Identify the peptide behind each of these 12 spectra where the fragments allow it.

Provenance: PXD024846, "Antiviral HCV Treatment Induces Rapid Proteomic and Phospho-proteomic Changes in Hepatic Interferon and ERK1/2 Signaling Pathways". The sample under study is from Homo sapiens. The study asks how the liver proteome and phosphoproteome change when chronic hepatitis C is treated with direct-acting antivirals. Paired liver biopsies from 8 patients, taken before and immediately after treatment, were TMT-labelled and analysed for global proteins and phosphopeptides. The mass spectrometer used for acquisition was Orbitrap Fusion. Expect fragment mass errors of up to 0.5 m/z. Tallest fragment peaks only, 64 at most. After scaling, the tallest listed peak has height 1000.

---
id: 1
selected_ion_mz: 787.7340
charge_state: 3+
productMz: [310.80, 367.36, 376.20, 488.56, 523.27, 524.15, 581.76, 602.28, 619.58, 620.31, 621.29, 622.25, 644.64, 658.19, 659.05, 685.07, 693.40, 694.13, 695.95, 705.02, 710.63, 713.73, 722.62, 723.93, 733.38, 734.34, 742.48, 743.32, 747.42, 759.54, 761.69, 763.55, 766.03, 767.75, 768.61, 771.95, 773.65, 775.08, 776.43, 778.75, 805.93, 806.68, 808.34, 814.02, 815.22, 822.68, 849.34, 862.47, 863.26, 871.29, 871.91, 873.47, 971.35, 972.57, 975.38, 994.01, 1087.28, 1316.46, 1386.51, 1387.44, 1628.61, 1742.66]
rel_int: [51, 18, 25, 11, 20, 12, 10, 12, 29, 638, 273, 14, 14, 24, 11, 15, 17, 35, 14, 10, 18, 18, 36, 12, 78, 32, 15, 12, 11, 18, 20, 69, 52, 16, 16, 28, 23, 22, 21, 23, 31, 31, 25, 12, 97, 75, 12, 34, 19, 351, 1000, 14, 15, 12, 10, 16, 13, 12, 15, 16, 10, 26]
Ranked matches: {"(+229.16)-ELATM(+15.99)RC(+57.02)S(+79.97)LLQIDEK(+229.16)": "95%"}
Calculated mass: 2360.1887 Da; Precursor error: -3.6 ppm; Bond coverage: 4 of 14; Precursor neutral mass: 2360.180 Da
Peak labels: 310.80 -> y3^2 | 376.20 -> y1 | 620.31 -> y3 | 621.29 -> y3 M+1 | 694.13 -> b9^2 | 733.38 -> y4 | 734.34 -> y4 M+1 | 766.03 -> b11-H3PO4^2 | 805.93 -> b11-H2O^2 | 815.22 -> b11^2 | 822.68 -> b12-H3PO4^2 | 862.47 -> b12-H2O^2 | 871.91 -> b12^2

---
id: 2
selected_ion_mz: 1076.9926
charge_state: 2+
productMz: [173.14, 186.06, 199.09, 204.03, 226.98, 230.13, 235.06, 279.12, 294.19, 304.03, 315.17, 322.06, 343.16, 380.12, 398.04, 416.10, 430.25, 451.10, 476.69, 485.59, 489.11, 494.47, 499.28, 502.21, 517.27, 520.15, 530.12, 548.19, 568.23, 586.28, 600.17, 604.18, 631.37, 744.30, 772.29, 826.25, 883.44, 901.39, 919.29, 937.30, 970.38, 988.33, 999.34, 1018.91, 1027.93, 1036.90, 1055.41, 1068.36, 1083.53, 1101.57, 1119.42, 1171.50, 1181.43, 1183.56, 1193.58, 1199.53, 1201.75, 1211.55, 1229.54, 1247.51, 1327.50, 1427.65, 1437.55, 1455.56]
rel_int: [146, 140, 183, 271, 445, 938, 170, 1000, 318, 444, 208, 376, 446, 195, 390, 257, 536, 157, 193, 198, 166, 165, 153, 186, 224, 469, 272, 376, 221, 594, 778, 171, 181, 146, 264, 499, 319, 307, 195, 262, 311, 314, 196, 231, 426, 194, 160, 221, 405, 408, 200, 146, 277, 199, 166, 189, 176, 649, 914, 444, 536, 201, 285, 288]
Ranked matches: {"(+229.16)-LSSS(+79.97)WESLQPEPSHPY": "85%", "(+229.16)-LSS(+79.97)SWESLQPEPSHPY": "5%", "(+229.16)-LSSSWES(+79.97)LQPEPSHPY": "5%"}
The site of the modification is ambiguous.
Calculated mass: 2151.9717 Da; Precursor error: -0.5 ppm; Bond coverage: 9 of 15; From protein: Spectrin beta chain, erythrocytic (SPTB, P11277); Protein positions: 2122-2137; Precursor neutral mass: 2151.971 Da
Peak labels under the best match: 279.12 -> y2 | 315.17 -> a1 | 343.16 -> b1 | 398.04 -> y3-H2O | 416.10 -> y3 | 430.25 -> b2 | 489.11 -> a3 | 499.28 -> b3-H2O | 517.27 -> b3 | 586.28 -> b4-H3PO4 | 600.17 -> y5 | 772.29 -> b5-H3PO4 | 826.25 -> y7 | 901.39 -> b6-H3PO4 | 937.30 -> y8-NH3 or b15-H3PO4^2 | 988.33 -> b7-H3PO4 | 999.34 -> b6 | 1027.93 -> p-H3PO4^2 | 1101.57 -> b8-H3PO4 | 1171.50 -> a8 | 1181.43 -> b8-H2O | 1199.53 -> b8 | 1229.54 -> b9-H3PO4 | 1327.50 -> b9 | 1455.56 -> b11-H3PO4

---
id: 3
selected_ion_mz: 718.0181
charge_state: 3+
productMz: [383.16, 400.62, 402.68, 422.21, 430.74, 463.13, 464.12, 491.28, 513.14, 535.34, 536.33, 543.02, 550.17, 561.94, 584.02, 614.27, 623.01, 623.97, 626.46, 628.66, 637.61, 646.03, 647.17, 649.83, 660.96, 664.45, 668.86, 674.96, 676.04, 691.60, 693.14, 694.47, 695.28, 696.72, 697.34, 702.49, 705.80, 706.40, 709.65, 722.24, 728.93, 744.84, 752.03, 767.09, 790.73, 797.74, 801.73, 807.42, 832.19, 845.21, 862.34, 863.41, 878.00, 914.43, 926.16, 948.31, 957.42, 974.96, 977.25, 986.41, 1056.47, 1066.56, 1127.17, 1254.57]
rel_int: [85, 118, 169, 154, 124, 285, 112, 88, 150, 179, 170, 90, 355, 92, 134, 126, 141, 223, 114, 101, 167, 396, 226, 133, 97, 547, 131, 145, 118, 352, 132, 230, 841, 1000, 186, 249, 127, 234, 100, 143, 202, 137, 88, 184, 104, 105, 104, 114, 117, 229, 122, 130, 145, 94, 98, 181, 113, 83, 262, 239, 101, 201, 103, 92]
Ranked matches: unidentified
Precursor neutral mass: 2151.032 Da

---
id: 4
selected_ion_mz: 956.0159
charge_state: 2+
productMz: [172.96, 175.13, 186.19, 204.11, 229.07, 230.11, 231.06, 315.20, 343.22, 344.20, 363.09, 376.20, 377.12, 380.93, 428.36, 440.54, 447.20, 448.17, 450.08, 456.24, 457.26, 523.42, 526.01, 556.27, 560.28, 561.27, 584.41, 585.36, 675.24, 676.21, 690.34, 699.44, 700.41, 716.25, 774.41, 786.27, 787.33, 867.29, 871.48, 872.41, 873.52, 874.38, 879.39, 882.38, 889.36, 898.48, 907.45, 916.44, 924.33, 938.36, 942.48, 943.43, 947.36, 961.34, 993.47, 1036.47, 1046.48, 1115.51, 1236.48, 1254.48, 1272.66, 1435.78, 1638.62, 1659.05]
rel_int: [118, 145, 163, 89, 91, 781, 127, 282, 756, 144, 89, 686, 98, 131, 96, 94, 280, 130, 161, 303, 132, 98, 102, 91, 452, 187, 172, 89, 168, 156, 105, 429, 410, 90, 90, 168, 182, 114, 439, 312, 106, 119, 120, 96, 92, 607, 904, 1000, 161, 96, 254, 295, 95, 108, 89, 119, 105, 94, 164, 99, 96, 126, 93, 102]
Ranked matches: {"(+229.16)-LLQDSSS(+79.97)PVDLAK(+229.16)": "85%", "(+229.16)-LLQDSS(+79.97)SPVDLAK(+229.16)": "10%"}
The site of the modification is ambiguous.
Calculated mass: 1910.0168 Da; Precursor error: +0.3 ppm; Bond coverage: 11 of 12; From protein: Nuclear receptor coactivator 2 (NCOA2, Q15596); Protein positions: 693-705; Precursor neutral mass: 1910.017 Da
Peak labels under the best match: 315.20 -> a1 | 343.22 -> b1 | 376.20 -> y1 | 377.12 -> y1 M+1 | 428.36 -> a2 | 447.20 -> y2 | 456.24 -> b2 | 556.27 -> a3 | 560.28 -> y3 | 561.27 -> y3 M+1 | 584.41 -> b3 | 585.36 -> b3 M+1 | 675.24 -> y4 | 699.44 -> b4 | 774.41 -> y5 | 786.27 -> b5 | 871.48 -> y6 | 872.41 -> y6 M+1 | 907.45 -> p-H3PO4^2 | 942.48 -> b7-H3PO4 | 1236.48 -> b9

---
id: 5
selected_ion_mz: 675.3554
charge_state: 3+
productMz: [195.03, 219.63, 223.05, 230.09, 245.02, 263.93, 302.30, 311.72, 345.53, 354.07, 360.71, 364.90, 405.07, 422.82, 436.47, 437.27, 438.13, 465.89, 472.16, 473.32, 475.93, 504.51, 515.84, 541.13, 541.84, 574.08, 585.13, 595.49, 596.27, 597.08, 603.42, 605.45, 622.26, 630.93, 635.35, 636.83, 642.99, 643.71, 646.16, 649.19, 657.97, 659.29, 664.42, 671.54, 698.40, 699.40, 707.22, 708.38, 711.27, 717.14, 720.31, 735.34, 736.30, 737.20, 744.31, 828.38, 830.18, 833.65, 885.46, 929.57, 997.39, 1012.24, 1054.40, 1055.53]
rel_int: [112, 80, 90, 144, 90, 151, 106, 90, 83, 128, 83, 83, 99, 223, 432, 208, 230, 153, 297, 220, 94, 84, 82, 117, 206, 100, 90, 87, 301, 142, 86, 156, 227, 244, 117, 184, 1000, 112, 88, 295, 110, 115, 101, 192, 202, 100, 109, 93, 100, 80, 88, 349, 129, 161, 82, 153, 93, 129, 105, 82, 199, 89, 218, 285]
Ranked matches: {"(+229.16)-HAPSLHGS(+79.97)TELLPLSR": "50%", "(+229.16)-HAPSLHGST(+79.97)ELLPLSR": "45%"}
The site of the modification is ambiguous.
From protein: Rab GTPase-binding effector protein 2 (RABEP2, Q9H5N1); Protein positions: 186-201; Precursor neutral mass: 2023.044 Da
Peak labels under the best match: 219.63 -> b2^2 | 245.02 -> y2-NH3 | 311.72 -> b4^2 | 436.47 -> b6^2 | 438.13 -> b2 | 472.16 -> y4 | 596.27 -> y11-H3PO4^2 | 622.26 -> b4 | 642.99 -> p-H3PO4^3 | 698.40 -> y6 | 699.40 -> y6 M+1 | 711.27 -> b11-H2O^2 | 720.31 -> b11^2 | 735.34 -> b5 | 736.30 -> b5 M+1

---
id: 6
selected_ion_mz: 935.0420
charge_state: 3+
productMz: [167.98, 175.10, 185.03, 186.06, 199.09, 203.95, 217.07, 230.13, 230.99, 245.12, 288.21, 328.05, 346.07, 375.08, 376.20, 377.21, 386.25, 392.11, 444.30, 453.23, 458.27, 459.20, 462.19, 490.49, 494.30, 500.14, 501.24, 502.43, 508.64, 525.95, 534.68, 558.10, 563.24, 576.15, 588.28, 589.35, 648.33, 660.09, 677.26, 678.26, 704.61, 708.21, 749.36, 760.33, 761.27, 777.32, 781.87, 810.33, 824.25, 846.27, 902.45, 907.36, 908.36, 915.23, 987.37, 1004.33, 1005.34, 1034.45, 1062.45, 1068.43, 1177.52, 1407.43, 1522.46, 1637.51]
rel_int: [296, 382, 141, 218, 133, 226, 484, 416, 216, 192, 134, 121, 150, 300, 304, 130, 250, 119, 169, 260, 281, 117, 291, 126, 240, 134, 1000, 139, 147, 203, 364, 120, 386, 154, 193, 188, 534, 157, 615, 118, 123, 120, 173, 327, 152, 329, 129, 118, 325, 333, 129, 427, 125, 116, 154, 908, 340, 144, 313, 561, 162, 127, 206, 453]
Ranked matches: {"(+229.16)-GVDFES(+79.97)SEDDDDDPFM(+15.99)NTSSLR": "70%", "(+229.16)-GVDFESS(+79.97)EDDDDDPFM(+15.99)NTSSLR": "30%"}
The site of the modification is ambiguous.
From protein: Double-strand break repair protein MRE11 (MRE11, P49959); Protein positions: 683-704; Precursor neutral mass: 2802.104 Da
Peak labels under the best match: 175.10 -> y1 | 288.21 -> y2 | 375.08 -> y3 | 386.25 -> b2 | 462.19 -> y4 | 501.24 -> b3 | 502.43 -> b3 M+1 | 534.68 -> y9^2 | 563.24 -> y5 | 648.33 -> b4 | 677.26 -> y6 | 678.26 -> y6 M+1 | 749.36 -> a5 | 777.32 -> b5 | 824.25 -> y7 | 846.27 -> b6-H3PO4 | 902.45 -> p-H3PO4^3 | 1062.45 -> b8-H3PO4 | 1068.43 -> y9 | 1177.52 -> b9-H3PO4 | 1407.43 -> b11-H3PO4 | 1522.46 -> b12-H3PO4 | 1637.51 -> b13-H3PO4

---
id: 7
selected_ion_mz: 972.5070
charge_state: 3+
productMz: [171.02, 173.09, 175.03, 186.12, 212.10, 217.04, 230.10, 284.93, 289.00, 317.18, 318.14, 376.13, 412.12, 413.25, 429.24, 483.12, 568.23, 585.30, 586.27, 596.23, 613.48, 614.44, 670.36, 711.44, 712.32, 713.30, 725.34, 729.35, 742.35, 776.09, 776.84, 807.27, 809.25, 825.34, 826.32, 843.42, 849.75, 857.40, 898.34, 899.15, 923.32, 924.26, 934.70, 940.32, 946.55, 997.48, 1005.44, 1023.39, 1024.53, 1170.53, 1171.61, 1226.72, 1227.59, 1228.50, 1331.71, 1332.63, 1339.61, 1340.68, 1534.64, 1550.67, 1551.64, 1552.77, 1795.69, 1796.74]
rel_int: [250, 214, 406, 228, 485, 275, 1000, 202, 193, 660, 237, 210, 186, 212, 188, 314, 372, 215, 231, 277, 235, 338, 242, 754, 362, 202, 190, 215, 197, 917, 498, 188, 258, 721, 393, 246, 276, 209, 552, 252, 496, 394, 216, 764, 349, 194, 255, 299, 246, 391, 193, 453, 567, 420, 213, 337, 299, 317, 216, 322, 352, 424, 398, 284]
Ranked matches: {"(+229.16)-SPS(+79.97)LDNPTPFPNLGPSENPLK(+229.16)R": "90%", "(+229.16)-SPSLDNPT(+79.97)PFPNLGPSENPLK(+229.16)R": "5%", "(+229.16)-S(+79.97)PSLDNPTPFPNLGPSENPLK(+229.16)R": "5%"}
The site of the modification is ambiguous.
Calculated mass: 2914.4996 Da; Precursor error: -0.1 ppm; Bond coverage: 11 of 21; From protein: Interferon regulatory factor 3 (IRF3, Q14653); Protein positions: 173-194; Precursor neutral mass: 2914.499 Da
Peak labels under the best match: 175.03 -> y1 | 317.18 -> b1 | 413.25 -> b6-H3PO4^2 | 483.12 -> b3-H3PO4 | 585.30 -> y8^2 | 596.23 -> b4-H3PO4 | 670.36 -> y10^2 | 711.44 -> b5-H3PO4 | 712.32 -> b5-H3PO4 M+1 | 742.35 -> y4 | 776.09 -> y12^2 | 809.25 -> b5 | 825.34 -> b6-H3PO4 or b14-H3PO4^2 | 849.75 -> y13^2 | 898.34 -> y14^2 | 923.32 -> b6 | 940.32 -> p-H3PO4^3 | 997.48 -> y16^2 | 1023.39 -> b8-H3PO4 | 1024.53 -> b8-H3PO4 M+1 | 1226.72 -> y9 | 1339.61 -> y10 | 1550.67 -> y12 | 1551.64 -> y12 M+1

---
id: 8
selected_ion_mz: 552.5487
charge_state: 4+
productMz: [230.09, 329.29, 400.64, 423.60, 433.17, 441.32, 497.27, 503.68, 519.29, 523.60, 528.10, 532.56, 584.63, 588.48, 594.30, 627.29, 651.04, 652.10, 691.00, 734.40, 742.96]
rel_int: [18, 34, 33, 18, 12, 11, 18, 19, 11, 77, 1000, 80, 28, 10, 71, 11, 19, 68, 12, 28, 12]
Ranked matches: no peptide assigned
Precursor neutral mass: 2206.166 Da

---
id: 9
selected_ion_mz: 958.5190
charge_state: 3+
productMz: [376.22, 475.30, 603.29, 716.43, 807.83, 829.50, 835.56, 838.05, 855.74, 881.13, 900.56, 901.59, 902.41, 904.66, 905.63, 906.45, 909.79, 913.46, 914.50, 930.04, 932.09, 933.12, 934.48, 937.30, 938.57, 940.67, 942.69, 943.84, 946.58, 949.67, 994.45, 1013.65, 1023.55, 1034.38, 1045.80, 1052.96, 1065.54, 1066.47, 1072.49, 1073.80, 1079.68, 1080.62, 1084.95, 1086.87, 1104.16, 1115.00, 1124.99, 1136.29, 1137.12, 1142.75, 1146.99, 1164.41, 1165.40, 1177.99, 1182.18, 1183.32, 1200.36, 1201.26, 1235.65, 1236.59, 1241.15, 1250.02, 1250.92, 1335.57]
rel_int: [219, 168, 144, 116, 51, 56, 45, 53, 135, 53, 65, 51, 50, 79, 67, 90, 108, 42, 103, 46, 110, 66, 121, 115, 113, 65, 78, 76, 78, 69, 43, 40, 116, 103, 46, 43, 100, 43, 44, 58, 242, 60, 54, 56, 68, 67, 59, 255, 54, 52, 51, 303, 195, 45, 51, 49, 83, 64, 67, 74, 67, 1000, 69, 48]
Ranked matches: unknown
Precursor neutral mass: 2872.535 Da

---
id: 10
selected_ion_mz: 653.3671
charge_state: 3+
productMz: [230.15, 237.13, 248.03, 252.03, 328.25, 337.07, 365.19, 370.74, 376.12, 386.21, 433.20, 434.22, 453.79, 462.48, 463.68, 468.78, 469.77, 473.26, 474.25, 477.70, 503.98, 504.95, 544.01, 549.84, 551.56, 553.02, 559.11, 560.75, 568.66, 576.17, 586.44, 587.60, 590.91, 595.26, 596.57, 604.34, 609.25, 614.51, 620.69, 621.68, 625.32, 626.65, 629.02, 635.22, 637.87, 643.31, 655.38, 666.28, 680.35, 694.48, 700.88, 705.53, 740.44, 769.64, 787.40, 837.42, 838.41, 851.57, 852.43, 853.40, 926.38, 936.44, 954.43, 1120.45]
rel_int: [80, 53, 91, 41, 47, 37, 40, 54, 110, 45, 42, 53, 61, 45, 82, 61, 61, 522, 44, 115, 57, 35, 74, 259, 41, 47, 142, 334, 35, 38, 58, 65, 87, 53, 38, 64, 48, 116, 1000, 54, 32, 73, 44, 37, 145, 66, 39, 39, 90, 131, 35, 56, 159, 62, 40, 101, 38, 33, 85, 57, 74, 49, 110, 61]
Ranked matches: {"(+229.16)-RPSLPSSPS(+79.97)PGLPK(+229.16)": "45%", "(+229.16)-RPS(+79.97)LPSSPSPGLPK(+229.16)": "25%", "(+229.16)-RPSLPSS(+79.97)PSPGLPK(+229.16)": "20%"}
The site of the modification is ambiguous.
From protein: Transforming growth factor beta-1-induced transcript 1 protein (TGFB1I1, O43294); Protein positions: 135-148; Precursor neutral mass: 1957.079 Da
Peak labels under the best match: 376.12 -> y1 | 386.21 -> b1 | 453.79 -> y7-H3PO4^2 | 473.26 -> y2 | 474.25 -> y2 M+1 | 477.70 -> b7^2 | 560.75 -> b9-H3PO4^2 | 586.44 -> y3 | 609.25 -> b10-H3PO4^2 | 620.69 -> p-H3PO4^3 | 625.32 -> y4-H2O | 637.87 -> b11-H3PO4^2 | 643.31 -> y4 | 655.38 -> a4 | 666.28 -> b4-NH3 | 694.48 -> b12-H3PO4^2 | 740.44 -> y5 | 936.44 -> b7-H2O | 954.43 -> b7 | 1120.45 -> b9-H3PO4

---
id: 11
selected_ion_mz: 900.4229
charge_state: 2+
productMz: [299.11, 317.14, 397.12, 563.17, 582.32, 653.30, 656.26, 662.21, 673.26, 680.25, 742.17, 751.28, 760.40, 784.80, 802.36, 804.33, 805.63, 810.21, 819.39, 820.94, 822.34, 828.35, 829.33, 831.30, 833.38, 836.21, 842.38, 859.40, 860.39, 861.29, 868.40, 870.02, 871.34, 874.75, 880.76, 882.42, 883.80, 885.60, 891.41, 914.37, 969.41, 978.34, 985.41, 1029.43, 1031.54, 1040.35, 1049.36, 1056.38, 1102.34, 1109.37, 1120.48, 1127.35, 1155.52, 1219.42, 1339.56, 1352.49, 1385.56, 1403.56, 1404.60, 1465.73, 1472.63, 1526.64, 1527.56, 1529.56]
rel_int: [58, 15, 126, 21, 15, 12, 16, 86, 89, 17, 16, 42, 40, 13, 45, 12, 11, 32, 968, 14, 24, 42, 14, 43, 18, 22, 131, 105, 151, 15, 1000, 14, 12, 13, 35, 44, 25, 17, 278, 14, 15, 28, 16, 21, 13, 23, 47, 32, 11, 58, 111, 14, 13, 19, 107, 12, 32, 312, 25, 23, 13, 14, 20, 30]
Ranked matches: {"(+229.16)-S(+79.97)PSVAAM(+15.99)ASPQLC(+57.02)R": "98%"}
Calculated mass: 1798.8310 Da; Precursor error: +0.1 ppm; Bond coverage: 9 of 13; Precursor neutral mass: 1798.831 Da
Peak labels: 397.12 -> b1 | 563.17 -> b3-H2O | 582.32 -> b4-H3PO4 | 653.30 -> b5-H3PO4 | 662.21 -> b4-H2O | 673.26 -> y5 | 751.28 -> b5 | 760.40 -> y6 | 822.34 -> b6 | 831.30 -> y7 | 871.34 -> b7-H3PO4 | 891.41 -> p-H2O^2 | 978.34 -> y8 | 1029.43 -> b9-H3PO4 | 1040.35 -> b8 | 1049.36 -> y9 | 1109.37 -> b9-H2O | 1120.48 -> y10 | 1352.49 -> b11 | 1385.56 -> y13-H2O | 1403.56 -> y13 | 1404.60 -> y13 M+1 | 1465.73 -> b12 | 1527.56 -> b13-H3PO4

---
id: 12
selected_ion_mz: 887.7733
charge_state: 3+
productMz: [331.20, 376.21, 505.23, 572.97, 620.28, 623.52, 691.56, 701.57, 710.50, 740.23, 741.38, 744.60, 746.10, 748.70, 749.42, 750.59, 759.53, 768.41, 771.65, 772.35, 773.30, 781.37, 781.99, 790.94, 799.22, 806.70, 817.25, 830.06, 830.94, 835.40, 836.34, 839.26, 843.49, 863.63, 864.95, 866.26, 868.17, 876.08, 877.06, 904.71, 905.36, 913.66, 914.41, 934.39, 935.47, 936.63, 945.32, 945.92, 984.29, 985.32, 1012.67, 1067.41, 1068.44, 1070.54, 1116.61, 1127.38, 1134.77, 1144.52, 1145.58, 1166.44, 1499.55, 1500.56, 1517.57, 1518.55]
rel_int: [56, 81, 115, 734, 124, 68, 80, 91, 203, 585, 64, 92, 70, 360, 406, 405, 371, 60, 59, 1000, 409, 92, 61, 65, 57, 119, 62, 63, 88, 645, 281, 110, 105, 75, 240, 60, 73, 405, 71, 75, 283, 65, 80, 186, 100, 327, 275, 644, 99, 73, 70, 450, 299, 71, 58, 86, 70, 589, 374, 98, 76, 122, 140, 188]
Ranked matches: {"(+229.16)-TPESQPDT(+79.97)PPGTPLVSQDEK(+229.16)": "85%", "(+229.16)-TPESQPDTPPGT(+79.97)PLVSQDEK(+229.16)": "10%"}
The site of the modification is ambiguous.
Calculated mass: 2660.2988 Da; Precursor error: -0.3 ppm; Bond coverage: 11 of 19; From protein: Bifunctional polynucleotide phosphatase/kinase (PNKP, Q96T60); Protein positions: 111-130; Precursor neutral mass: 2660.298 Da
Peak labels under the best match: 331.20 -> b1 | 376.21 -> y1 | 505.23 -> y2 | 572.97 -> y8^2 | 620.28 -> y3 | 623.52 -> y9^2 | 691.56 -> y11-H2O^2 | 710.50 -> b12-H3PO4^2 | 748.70 -> y12^2 | 759.53 -> b12^2 | 772.35 -> b5 | 773.30 -> b5 M+1 | 835.40 -> y5 | 836.34 -> y5 M+1 | 839.26 -> y13^2 | 905.36 -> b15-H2O^2 or b15-NH3^2 | 914.41 -> b15^2 | 934.39 -> y6 | 935.47 -> y6 M+1 | 945.92 -> y15^2 | 984.29 -> b7 | 985.32 -> b7 M+1 | 1012.67 -> b17-H2O^2 | 1067.41 -> b8-H3PO4 | 1068.44 -> b8-H3PO4 M+1 | 1144.52 -> y8 | 1145.58 -> y8 M+1 | 1166.44 -> y19^2 | 1499.55 -> b12-H2O | 1500.56 -> b12-NH3 | 1517.57 -> b12